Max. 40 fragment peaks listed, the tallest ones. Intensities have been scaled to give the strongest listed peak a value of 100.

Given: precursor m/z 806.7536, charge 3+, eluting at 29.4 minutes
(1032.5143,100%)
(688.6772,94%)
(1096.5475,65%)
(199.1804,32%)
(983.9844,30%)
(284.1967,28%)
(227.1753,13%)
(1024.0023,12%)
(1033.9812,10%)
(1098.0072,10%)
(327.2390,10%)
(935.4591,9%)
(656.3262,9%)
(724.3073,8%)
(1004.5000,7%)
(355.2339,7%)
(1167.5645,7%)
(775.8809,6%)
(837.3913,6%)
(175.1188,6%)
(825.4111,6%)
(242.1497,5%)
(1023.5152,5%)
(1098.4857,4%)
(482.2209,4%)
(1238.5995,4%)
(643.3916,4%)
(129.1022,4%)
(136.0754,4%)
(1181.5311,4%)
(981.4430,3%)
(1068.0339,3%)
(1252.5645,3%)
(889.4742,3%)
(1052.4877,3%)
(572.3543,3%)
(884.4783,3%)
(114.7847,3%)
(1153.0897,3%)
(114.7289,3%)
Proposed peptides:
  LIGAPPGYVGYEEGGQLSEAVRR [90%]
Molecular formula: C107H168N30O34
Protein: Chaperone protein ClpB (clpB, B2UQD4)
Neutral mass: 2417.239 Da
Peak identities:
175.1188,y1
775.8809,y14++
825.4111,y15++
935.4591,y17++
983.9844,y18++
1032.5143,y19++
1068.0339,y20++
1096.5475,y21++
1153.0897,y22++
227.1753,b2
284.1967,b3
355.2339,b4
1024.0023,y19-NH3++
199.1804,a2
327.2390,a4
242.1497,int(QL)
136.0754,Y immonium
Probable second peptide in the scan: RYCDSVISGAEAYDDEASKALR/3 at m/z 807.05, with b6 724.3073, b7 837.3913, y8 889.4742, b9 981.4430, y9 1004.5000, b10 1052.4877, y10 1167.5645, b11 1181.5311, y11 1238.5995, b12 1252.5645

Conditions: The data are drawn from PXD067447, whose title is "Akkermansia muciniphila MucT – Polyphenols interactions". The sample was taken from Akkermansia muciniphila ATCC BAA-835. The sample: strain: MucT (ATCC BAA-835); material: cells; medium: basal medium; treatment: vehicle control; time: 12 h. Peptides were produced with trypsin as the protease. Acquisition details: instrument Orbitrap Exploris 480, fragmentation HCD.